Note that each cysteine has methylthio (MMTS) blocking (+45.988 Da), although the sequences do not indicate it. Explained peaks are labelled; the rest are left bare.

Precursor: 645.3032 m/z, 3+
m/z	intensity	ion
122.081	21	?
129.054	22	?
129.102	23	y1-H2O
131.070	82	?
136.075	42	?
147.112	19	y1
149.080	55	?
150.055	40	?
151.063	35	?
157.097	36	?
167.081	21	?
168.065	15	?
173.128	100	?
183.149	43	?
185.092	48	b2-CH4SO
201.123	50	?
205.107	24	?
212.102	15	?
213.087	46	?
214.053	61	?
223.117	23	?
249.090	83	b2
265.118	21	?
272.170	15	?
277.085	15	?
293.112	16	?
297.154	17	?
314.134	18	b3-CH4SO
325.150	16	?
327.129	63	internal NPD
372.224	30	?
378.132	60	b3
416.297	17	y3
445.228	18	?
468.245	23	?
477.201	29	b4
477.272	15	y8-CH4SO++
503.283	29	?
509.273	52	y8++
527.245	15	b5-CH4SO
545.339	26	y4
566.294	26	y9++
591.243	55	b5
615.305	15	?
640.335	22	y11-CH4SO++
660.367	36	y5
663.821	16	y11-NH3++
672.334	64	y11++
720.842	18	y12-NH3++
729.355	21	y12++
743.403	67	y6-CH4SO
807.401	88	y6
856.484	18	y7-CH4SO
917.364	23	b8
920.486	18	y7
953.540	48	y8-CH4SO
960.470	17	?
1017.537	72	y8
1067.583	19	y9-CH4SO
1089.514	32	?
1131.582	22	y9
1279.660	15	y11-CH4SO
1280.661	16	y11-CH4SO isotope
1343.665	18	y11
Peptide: TM[Oxidation]EVNPDNPIM[Oxidation]DELRK
How sure: secure
Modifications: oxidation on M2 and oxidation on M11 | Calculated monoisotopic mass: 1932.8921 Da | Mass error: -2.2 ppm | Intensity explained: 54% | Backbone bonds with an ion: 12 of 15 | Source protein: Histidine kinase/HSP90-like ATPase domain-containing protein (AXG93_4689s1050, A0A176WK91) | Position in protein: 608-623 | Taxon: Marchantia polymorpha | Order taken from the database: T1-M2, P6-D7, L14-R15

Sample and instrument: Organism: Marchantia polymorpha. Enzyme used for proteolysis: trypsin. Mass spectrometer Orbitrap Exploris 480, fragmentation HCD.